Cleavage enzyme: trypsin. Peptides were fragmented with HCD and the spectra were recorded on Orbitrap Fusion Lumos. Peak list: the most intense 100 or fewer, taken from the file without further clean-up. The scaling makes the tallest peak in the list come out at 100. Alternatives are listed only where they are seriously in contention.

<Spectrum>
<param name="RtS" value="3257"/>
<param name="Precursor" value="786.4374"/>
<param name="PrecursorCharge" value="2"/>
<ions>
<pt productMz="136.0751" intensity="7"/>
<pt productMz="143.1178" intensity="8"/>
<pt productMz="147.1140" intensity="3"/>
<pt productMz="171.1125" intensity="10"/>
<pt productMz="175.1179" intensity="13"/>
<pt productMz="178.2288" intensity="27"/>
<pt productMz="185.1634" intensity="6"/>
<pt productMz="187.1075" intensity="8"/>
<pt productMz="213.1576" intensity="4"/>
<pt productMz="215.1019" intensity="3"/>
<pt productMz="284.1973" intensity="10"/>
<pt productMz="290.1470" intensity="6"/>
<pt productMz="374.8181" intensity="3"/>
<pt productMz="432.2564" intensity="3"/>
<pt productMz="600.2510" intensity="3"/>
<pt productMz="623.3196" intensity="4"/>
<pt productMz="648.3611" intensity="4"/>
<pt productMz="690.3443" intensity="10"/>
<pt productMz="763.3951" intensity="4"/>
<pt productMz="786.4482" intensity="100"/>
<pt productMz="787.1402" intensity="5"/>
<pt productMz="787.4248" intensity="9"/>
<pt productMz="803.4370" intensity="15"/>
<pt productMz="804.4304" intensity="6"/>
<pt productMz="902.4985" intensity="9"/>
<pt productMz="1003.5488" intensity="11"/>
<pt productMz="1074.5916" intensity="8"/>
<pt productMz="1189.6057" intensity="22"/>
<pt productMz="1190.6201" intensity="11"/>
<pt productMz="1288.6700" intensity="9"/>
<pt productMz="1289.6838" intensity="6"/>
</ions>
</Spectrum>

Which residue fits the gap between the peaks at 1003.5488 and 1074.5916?
A residue mass of 71.0371, that of alanine (A), matches the observed gap of 71.0428.

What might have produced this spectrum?
AVLVDATVLATLDDR
Est. probability: 0.99

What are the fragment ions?
175.1179: y(1), 290.1470: y(2), 690.3443: y(6), 803.4370: y(7), 902.4985: y(8), 1003.5488: y(9), 1074.5916: y(10), 1189.6057: y(11), 1288.6700: y(12), 171.1125: b(2), 284.1973: b(3), 143.1178: a(2), 187.1075: int. VD-CO, 215.1019: int. VD, 1289.6838: y(12) isotope

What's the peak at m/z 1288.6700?
The ion observed at m/z 1288.6700 is y(12). It represents the last 12 residues (VDATVLATLDDR), charge 1+.

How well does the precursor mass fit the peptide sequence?
The m/z should be 786.4356 in theory, so the error is +2.3 ppm.